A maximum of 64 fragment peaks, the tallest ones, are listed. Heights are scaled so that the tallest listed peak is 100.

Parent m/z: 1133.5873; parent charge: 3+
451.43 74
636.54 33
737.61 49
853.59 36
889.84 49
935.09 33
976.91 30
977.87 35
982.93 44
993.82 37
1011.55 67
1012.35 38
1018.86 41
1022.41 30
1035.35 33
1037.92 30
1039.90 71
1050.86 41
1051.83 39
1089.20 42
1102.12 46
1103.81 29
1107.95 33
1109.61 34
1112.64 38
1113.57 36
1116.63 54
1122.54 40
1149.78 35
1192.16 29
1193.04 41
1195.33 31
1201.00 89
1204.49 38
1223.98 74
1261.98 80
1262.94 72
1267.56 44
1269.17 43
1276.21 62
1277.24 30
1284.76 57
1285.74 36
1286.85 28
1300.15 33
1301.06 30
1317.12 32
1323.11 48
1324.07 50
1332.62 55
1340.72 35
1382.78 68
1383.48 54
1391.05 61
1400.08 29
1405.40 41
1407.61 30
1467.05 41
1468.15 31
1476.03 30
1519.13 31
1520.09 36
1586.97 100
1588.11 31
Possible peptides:
1) [Acetyl]-ATIEEIAHQIIEQQMGEIVTEQQTGQK[TMTpro], 99%
Mods: acetylation on the N-terminus and a TMTpro tag on K27
Formula: C139[13C]7H241N37[15N]2O51S
Intensity explained: 25%
Bond coverage: 12 of 26
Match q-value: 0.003
Protein: Nuclear receptor subfamily 2 group C member 1 (NR2C1, P13056)
Precursor neutral mass: 3397.740 Da
Order taken from the database: A1-E5, I6-I11, Q14-M15, G16-E17, T20-E21, G25-Q26
Interpreted peaks: 451.43 [y1] | 636.54 [y3] | 737.61 [y4] | 889.84 [b15++] | 982.93 [b17++] | 993.82 [y6] | 1223.98 [y8] | 1261.98 [b11] | 1262.94 [b11 isotope] | 1323.11 [y9] | 1391.05 [b12] | 1407.61 [y22++] | 1519.13 [b13] | 1520.09 [b13 isotope]

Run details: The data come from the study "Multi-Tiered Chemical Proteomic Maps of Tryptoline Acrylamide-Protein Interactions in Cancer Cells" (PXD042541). The biological source of the sample is Homo sapiens. Sample conditions: strain: Ramos; material: cells. Enzymatic digestion was performed using trypsin. Ions fragmented via CID. Fragment masses are of low resolution, good to about 0.5 m/z.